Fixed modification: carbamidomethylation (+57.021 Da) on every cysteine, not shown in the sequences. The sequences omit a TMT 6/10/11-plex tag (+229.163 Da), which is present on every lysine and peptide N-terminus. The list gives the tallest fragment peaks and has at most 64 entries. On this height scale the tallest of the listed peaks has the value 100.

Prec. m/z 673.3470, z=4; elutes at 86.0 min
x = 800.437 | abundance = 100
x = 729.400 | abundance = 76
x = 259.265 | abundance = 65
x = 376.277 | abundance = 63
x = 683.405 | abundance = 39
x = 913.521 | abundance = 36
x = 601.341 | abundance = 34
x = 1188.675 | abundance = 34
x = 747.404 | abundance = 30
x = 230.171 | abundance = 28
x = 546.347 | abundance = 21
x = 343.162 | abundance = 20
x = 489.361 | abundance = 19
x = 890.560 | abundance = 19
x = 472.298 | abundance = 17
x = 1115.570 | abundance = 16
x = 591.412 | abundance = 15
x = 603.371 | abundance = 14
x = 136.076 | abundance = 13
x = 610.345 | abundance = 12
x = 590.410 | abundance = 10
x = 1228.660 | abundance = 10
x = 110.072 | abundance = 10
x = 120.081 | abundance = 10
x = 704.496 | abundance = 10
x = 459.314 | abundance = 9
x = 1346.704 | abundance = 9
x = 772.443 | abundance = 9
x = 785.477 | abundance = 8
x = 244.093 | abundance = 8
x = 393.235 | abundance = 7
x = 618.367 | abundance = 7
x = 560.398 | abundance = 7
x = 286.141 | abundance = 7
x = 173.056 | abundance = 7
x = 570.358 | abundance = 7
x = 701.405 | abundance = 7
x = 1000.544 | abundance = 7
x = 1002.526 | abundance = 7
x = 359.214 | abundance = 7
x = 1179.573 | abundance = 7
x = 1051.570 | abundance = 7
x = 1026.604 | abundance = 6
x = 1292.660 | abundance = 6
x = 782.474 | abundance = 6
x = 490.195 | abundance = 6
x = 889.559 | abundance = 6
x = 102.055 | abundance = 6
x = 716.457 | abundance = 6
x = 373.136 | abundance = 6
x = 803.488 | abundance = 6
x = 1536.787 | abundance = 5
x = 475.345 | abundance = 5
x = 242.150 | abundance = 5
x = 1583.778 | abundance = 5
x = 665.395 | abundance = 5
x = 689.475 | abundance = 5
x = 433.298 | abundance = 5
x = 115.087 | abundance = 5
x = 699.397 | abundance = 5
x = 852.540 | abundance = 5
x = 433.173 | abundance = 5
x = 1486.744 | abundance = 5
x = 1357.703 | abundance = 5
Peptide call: EIEQALLNEEIDM[Oxidation]AVHSM[Oxidation]K (secure)
Monoisotopic mass: 2689.3708 Da | Matched intensity: 61% | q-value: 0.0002 | Protein match: Porphobilinogen deaminase (hemC, P16616) | Organism: Bacillus subtilis | Neutral mass: 2689.359 Da | Order taken from the database: N8-E10, D12-V15, S17-M18
Matched peaks: 376.277: y1, 610.345: y3, 747.404: y4, 1179.573: y8, 1292.660: y9, 359.214: b1, 472.298: b2, 601.341: b3, 729.400: b4, 800.437: b5, 913.521: b6, 1026.604: b7, 459.314: y2-CH4SO, 546.347: y3-CH4SO, 683.405: y4-CH4SO, 782.474: y5-CH4SO, 1000.544: y7-CH4SO, 1115.570: y8-CH4SO, 1228.660: y9-CH4SO, 1357.703: y10-CH4SO, 1486.744: y11-CH4SO, 701.405: a4, 772.443: a5, 244.093: internal NE, 373.136: internal NEE, 433.173: internal DM[Oxidation]AV, 102.055: imm E, 110.072: imm H, 230.171: whole tag
Further peaks fit a co-eluting peptide: YPIISIEDGLDENDWEGHK/4 at m/z 672.85, with 570.358: y3, 603.371: b3, 699.397: y4, 716.457: b4, 803.488: b5

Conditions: Material from Bacillus subtilis PY79 was analysed. The sample: strain: PY79; material: mature spores; extract: high pH reversed-phase peptide fraction; fraction: 2. Peptides were produced with trypsin as the protease. Run on Orbitrap Fusion.